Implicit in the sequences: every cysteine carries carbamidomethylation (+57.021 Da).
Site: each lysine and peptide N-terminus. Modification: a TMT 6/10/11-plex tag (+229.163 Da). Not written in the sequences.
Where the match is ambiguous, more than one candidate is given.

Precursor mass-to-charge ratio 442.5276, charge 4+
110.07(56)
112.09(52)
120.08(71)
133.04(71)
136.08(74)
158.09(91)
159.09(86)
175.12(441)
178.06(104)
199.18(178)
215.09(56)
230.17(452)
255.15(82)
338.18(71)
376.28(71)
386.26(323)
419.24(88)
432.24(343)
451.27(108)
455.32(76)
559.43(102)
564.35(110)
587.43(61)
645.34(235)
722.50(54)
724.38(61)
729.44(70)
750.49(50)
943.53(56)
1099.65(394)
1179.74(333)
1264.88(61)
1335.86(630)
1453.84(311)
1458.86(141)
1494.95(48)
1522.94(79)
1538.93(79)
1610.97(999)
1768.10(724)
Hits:
#1 KYLKDWAR 0.98
Mass error: +0.1 ppm
Intensity explained: 33%
Protein's organism: Homo sapiens
Observed mass: 1766.081 Da
Order not fixed by the main ion series: L3-D5, W6-A7
Assigned peaks: 112.09 -> imm. R-17, 136.08 -> imm. Y, 158.09 -> y1-17, 159.09 -> imm. W, 175.12 -> y1, 230.17 -> cleaved tag, 432.24 -> y3, 559.43 -> a1, 587.43 -> b1, 722.50 -> a2, 750.49 -> b2, 1335.86 -> b5

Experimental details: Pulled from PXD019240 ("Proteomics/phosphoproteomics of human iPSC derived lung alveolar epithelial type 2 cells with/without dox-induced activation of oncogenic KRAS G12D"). The sample derives from Homo sapiens. Recorded for this sample: strain: iPSC line with NKX2-1 GFP and SFTPC tdTomato reporters; material: iPSC-derived alveolar epithelial type 2 cells; genotype: doxycycline-inducible KRAS G12D in AAVS1; extract: whole proteome; tmt mix: doxycycline vs vehicle. Proteins were proteolysed with trypsin. Instrument = Q Exactive HF-X. These are deconvoluted peaks, so an ion of higher charge, the precursor included, can appear at its 1+ m/z.